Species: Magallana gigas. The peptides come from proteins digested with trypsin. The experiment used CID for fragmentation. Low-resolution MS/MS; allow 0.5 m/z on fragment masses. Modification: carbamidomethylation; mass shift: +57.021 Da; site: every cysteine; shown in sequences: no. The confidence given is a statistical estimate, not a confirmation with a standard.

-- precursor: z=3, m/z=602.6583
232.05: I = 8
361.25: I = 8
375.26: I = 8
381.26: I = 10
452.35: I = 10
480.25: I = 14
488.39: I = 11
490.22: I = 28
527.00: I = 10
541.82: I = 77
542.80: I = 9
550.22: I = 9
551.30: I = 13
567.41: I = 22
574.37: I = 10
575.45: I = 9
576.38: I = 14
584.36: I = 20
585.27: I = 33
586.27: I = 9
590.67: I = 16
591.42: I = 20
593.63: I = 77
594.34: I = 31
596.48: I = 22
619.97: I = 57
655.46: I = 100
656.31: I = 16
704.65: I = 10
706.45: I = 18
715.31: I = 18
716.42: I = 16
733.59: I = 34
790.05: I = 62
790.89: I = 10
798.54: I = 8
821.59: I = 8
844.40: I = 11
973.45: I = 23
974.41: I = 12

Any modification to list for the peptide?
Negative.

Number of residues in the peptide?
17 residues.

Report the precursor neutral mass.
In daltons, 1804.953, from (m/z − 1.00728) × 3.

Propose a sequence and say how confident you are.
  QVLGVAGVPNPHQAYQK	99%

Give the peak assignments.
381.26 b4-17; 480.25 b5-17; 527.00 y15^3; 541.82 y9^2; 551.30 b6-17; 576.38 b12-18^2; 585.27 b12^2; 591.42 y10^2; 619.97 y11^2; 655.46 y12^2; 706.45 b8-18; 733.59 y14^2; 790.05 y15^2; 821.59 b9 or b16-18^2